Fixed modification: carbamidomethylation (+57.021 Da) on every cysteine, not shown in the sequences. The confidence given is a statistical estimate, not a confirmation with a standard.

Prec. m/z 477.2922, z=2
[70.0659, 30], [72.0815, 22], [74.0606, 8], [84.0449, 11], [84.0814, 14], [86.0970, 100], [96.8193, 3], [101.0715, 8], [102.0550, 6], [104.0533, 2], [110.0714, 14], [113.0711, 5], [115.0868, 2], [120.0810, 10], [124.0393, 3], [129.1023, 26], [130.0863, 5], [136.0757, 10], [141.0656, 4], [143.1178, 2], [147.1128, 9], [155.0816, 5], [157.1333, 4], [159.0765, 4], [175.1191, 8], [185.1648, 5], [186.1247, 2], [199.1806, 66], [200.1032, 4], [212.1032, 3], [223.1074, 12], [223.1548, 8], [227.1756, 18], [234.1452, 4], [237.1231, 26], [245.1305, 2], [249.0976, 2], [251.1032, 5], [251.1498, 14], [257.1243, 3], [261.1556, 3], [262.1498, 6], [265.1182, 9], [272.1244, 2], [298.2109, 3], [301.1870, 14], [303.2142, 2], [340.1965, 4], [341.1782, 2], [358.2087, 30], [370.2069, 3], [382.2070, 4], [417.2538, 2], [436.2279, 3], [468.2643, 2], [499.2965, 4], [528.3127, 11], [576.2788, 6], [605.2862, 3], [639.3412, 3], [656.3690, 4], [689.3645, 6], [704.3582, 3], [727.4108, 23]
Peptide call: LIAQGLPNK 0.99
PTMs: none
Formula: C43H76N12O12
Calculated mass: 952.5706 Da
Precursor error: -0.8 ppm
Protein: Nitrate/nitrite response regulator protein NarL (narL, P0AF30)
Location: 166-174
Annotated peaks:
  70.07 imm P
  84.04 imm Q-NH3
  84.08 imm K-NH3
  86.10 imm L/I
  101.07 imm Q
  129.10 y1-H2O
  130.09 y1-NH3
  147.11 y1
  199.18 a2
  200.10 internal AQ
  212.10 internal PN
  227.18 b2
  257.12 internal AQG
  261.16 y2
  298.21 b3
  340.20 y3-H2O
  341.18 y3-NH3
  358.21 y3
  370.21 internal IAQG
  382.21 internal GLPN
  528.31 y5
  639.34 y6-NH3
  656.37 y6
  727.41 y7

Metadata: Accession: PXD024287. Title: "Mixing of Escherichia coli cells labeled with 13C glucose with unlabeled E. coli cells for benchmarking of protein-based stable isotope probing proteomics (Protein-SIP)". Sample origin: Escherichia coli. enzyme=trypsin. Instrument used: Q Exactive Plus. Fragmentation used: HCD.